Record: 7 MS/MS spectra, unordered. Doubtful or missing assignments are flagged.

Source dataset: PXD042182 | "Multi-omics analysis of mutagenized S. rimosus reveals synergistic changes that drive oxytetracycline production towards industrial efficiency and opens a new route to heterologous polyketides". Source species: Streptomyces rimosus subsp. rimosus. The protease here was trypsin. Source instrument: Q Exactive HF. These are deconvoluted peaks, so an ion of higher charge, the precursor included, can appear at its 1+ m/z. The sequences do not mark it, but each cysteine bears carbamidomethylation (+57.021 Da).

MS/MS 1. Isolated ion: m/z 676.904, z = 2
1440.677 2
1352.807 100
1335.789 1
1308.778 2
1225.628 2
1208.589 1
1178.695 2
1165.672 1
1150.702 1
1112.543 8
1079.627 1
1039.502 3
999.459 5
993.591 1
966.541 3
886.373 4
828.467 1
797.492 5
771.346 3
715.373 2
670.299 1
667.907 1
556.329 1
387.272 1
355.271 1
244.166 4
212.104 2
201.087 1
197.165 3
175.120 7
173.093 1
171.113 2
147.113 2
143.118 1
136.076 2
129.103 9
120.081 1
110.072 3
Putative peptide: VAATGRPLAELVR (confidence 90%)
Chemical formula: C59H105N19O17 | Matched intensity: 67% | Bond coverage: 5 of 12
Fragment ions:
1440.677 2 "unassigned"
1352.807 100 "parent"
1335.789 1 "unassigned"
1308.778 2 "unassigned"
1225.628 2 "unassigned"
1208.589 1 "unassigned"
1178.695 2 "b12"
1165.672 1 "y11-NH3"
1150.702 1 "a12"
1112.543 8 "unassigned"
1079.627 1 "b11"
1039.502 3 "unassigned"
999.459 5 "unassigned"
993.591 1 "y9-NH3"
966.541 3 "b10"
886.373 4 "unassigned"
828.467 1 "unassigned"
797.492 5 "y7"
771.346 3 "unassigned"
715.373 2 "unassigned"
670.299 1 "unassigned"
667.907 1 "parent-H2O^2"
556.329 1 "b6"
387.272 1 "y3"
355.271 1 "unassigned"
244.166 4 "unassigned"
212.104 2 "unassigned"
201.087 1 "unassigned"
197.165 3 "unassigned"
175.120 7 "y1"
173.093 1 "unassigned"
171.113 2 "b2"
147.113 2 "unassigned"
143.118 1 "a2"
136.076 2 "unassigned"
129.103 9 "unassigned"
120.081 1 "unassigned"
110.072 3 "unassigned"

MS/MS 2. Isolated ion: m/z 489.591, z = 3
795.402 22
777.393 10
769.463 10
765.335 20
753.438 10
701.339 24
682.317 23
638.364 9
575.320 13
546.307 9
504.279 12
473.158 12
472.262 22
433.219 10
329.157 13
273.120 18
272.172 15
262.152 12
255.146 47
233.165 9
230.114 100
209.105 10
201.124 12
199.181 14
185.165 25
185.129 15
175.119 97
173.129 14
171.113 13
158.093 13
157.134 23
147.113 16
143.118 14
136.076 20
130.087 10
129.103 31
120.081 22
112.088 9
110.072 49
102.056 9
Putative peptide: REFITSSAATLDR (confidence 90%)
Chemical formula: C62H103N19O22 | Matched intensity: 37% | Bond coverage: 5 of 12
Fragment ions:
795.402 22 "unassigned"
777.393 10 "unassigned"
769.463 10 "unassigned"
765.335 20 "unassigned"
753.438 10 "unassigned"
701.339 24 "unassigned"
682.317 23 "unassigned"
638.364 9 "unassigned"
575.320 13 "y5"
546.307 9 "b4"
504.279 12 "y4"
473.158 12 "unassigned"
472.262 22 "unassigned"
433.219 10 "b3"
329.157 13 "unassigned"
273.120 18 "y2-NH3"
272.172 15 "unassigned"
262.152 12 "unassigned"
255.146 47 "unassigned"
233.165 9 "unassigned"
230.114 100 "int(SAA)"
209.105 10 "unassigned"
201.124 12 "unassigned"
199.181 14 "unassigned"
185.165 25 "unassigned"
185.129 15 "unassigned"
175.119 97 "y1"
173.129 14 "unassigned"
171.113 13 "unassigned"
158.093 13 "y1-NH3"
157.134 23 "unassigned"
147.113 16 "unassigned"
143.118 14 "unassigned"
136.076 20 "unassigned"
130.087 10 "unassigned"
129.103 31 "unassigned"
120.081 22 "imm(F)"
112.088 9 "imm(R-NH3)"
110.072 49 "unassigned"
102.056 9 "imm(E)"

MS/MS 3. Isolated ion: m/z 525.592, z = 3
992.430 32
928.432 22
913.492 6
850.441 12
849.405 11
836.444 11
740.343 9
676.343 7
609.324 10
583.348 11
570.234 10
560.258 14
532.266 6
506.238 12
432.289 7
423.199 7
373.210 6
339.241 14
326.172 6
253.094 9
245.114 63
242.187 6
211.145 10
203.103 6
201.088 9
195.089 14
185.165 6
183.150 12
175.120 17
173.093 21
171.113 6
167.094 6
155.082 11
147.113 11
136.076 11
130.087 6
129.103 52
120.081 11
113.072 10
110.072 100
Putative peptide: HGLM(ox)DIGHDPLKPE (confidence 90%)
Chemical formula: C68H107N19O22S | Matched intensity: 59% | Bond coverage: 6 of 13
Fragment ions:
992.430 32 "b9"
928.432 22 "b9-CH4SO"
913.492 6 "unassigned"
850.441 12 "unassigned"
849.405 11 "unassigned"
836.444 11 "unassigned"
740.343 9 "b7"
676.343 7 "b7-CH4SO"
609.324 10 "unassigned"
583.348 11 "y5"
570.234 10 "b5"
560.258 14 "unassigned"
532.266 6 "unassigned"
506.238 12 "b5-CH4SO"
432.289 7 "unassigned"
423.199 7 "int(DIGH)"
373.210 6 "y3"
339.241 14 "int(PLK)"
326.172 6 "int(DPL)"
253.094 9 "int(HD)"
245.114 63 "y2"
242.187 6 "int(LK)"
211.145 10 "int(PL)"
203.103 6 "unassigned"
201.088 9 "unassigned"
195.089 14 "b2"
185.165 6 "unassigned"
183.150 12 "int(PL-CO)"
175.120 17 "unassigned"
173.093 21 "unassigned"
171.113 6 "int(GL)"
167.094 6 "a2"
155.082 11 "unassigned"
147.113 11 "unassigned"
136.076 11 "unassigned"
130.087 6 "unassigned"
129.103 52 "unassigned"
120.081 11 "unassigned"
113.072 10 "unassigned"
110.072 100 "imm(H)"

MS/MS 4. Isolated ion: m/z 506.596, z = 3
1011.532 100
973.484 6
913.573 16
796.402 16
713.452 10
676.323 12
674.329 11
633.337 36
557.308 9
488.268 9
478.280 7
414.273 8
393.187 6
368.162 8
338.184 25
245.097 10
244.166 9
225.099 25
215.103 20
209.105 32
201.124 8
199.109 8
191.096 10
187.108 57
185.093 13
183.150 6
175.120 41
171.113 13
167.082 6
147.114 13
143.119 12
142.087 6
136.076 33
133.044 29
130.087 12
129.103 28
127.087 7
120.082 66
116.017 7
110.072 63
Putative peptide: DVVVATHYPVFDR (confidence 90%)
Chemical formula: C70H104N18O20 | Matched intensity: 44% | Bond coverage: 4 of 12
Fragment ions:
1011.532 100 "unassigned"
973.484 6 "unassigned"
913.573 16 "unassigned"
796.402 16 "y6"
713.452 10 "unassigned"
676.323 12 "unassigned"
674.329 11 "unassigned"
633.337 36 "y5"
557.308 9 "unassigned"
488.268 9 "unassigned"
478.280 7 "unassigned"
414.273 8 "unassigned"
393.187 6 "unassigned"
368.162 8 "unassigned"
338.184 25 "unassigned"
245.097 10 "unassigned"
244.166 9 "unassigned"
225.099 25 "unassigned"
215.103 20 "b2"
209.105 32 "unassigned"
201.124 8 "unassigned"
199.109 8 "unassigned"
191.096 10 "unassigned"
187.108 57 "a2"
185.093 13 "unassigned"
183.150 6 "unassigned"
175.120 41 "y1"
171.113 13 "int(VA)"
167.082 6 "unassigned"
147.114 13 "unassigned"
143.119 12 "int(VA-CO)"
142.087 6 "unassigned"
136.076 33 "imm(Y)"
133.044 29 "unassigned"
130.087 12 "unassigned"
129.103 28 "unassigned"
127.087 7 "unassigned"
120.082 66 "imm(F)"
116.017 7 "unassigned"
110.072 63 "imm(H)"

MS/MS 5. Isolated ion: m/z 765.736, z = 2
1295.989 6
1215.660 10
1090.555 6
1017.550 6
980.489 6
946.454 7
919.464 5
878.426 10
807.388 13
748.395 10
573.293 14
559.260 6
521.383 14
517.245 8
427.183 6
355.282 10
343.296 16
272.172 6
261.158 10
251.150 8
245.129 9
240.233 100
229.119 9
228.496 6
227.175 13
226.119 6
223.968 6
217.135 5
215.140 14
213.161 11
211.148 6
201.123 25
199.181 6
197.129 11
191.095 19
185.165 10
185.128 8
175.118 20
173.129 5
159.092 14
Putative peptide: no confident match

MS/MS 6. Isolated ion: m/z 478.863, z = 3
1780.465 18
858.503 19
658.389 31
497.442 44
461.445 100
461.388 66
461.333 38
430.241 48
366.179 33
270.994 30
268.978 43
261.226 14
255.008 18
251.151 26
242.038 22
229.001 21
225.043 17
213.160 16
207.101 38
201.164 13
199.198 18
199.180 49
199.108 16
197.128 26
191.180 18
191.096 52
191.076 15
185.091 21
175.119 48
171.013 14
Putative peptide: unassigned

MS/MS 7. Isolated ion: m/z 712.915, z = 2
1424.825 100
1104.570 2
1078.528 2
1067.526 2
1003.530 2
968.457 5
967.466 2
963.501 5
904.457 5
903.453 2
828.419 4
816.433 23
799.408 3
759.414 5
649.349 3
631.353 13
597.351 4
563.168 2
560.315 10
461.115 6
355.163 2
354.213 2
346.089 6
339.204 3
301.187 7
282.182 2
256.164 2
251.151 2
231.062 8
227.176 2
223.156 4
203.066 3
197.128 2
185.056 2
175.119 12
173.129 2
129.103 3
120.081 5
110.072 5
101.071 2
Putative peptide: RQFREVHLLAR (confidence 50%) / anything else (confidence 50%)
Fragment ions:
1424.825 100 "parent"
1104.570 2 "unassigned"
1078.528 2 "unassigned"
1067.526 2 "unassigned"
1003.530 2 "unassigned"
968.457 5 "unassigned"
967.466 2 "unassigned"
963.501 5 "unassigned"
904.457 5 "unassigned"
903.453 2 "unassigned"
828.419 4 "unassigned"
816.433 23 "b6"
799.408 3 "b6-NH3"
759.414 5 "unassigned"
649.349 3 "unassigned"
631.353 13 "unassigned"
597.351 4 "unassigned"
563.168 2 "unassigned"
560.315 10 "unassigned"
461.115 6 "unassigned"
355.163 2 "unassigned"
354.213 2 "unassigned"
346.089 6 "unassigned"
339.204 3 "unassigned"
301.187 7 "unassigned"
282.182 2 "unassigned"
256.164 2 "unassigned"
251.151 2 "unassigned"
231.062 8 "unassigned"
227.176 2 "unassigned"
223.156 4 "unassigned"
203.066 3 "unassigned"
197.128 2 "unassigned"
185.056 2 "unassigned"
175.119 12 "y1"
173.129 2 "unassigned"
129.103 3 "unassigned"
120.081 5 "imm(F)"
110.072 5 "imm(H)"
101.071 2 "imm(Q)"